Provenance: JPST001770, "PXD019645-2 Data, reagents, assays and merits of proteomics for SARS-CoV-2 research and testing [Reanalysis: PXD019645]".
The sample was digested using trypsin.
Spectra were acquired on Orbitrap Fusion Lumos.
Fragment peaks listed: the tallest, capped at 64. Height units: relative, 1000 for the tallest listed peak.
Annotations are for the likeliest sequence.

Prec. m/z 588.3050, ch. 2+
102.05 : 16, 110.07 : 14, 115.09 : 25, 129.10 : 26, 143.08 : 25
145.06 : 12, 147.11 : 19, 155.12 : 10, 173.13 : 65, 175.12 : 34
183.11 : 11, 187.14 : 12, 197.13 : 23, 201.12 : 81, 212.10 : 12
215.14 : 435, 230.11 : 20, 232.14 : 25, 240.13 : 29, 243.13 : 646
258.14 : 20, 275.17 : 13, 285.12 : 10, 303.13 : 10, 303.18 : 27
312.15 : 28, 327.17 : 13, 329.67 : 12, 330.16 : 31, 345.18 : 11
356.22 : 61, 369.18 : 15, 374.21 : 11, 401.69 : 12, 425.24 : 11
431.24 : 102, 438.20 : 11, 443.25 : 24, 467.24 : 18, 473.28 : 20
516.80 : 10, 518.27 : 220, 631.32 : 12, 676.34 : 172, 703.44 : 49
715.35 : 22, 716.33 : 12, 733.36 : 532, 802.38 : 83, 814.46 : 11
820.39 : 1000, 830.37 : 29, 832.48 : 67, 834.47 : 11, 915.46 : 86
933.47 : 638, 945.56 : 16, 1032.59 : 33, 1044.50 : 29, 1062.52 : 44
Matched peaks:
ion	m/z
imm E	102.05
internal-AA-CO	115.09
internal-AA	143.08
internal-SG	145.06
internal-LS-CO	173.13
y1	175.12
internal-LS-H2O	183.11
internal-LS	201.12
a2	215.14
y2	232.14
internal-LSG-H2O	240.13
b2	243.13
internal-LSG	258.14
internal-SGSA	303.13
y3	303.18
internal-ELS-H2O	312.15
y8-H2O^2	329.67
internal-ELS	330.16
internal-LSGS	345.18
b3	356.22
y4	374.21
y10-H2O^2	401.69
b4-H2O	425.24
y5	431.24
b4	443.25
y11^2	467.24
y6	518.27
y8	676.34
y9-H2O	715.35
y9-NH3	716.33
y9	733.36
y10-H2O	802.38
y10	820.39
y11-H2O	915.46
y11	933.47
y12-H2O	1044.50
y12	1062.52
Suggested sequence: LELSGSASGAAGR
Certainty: very high, 99%
Other possibilities: -
Modified residues: none
Calculated monoisotopic mass: 1174.5942 Da
Share of listed intensity explained: 91%
Neutral mass: 1174.595 Da
Residues whose order the peaks leave open: S6-A7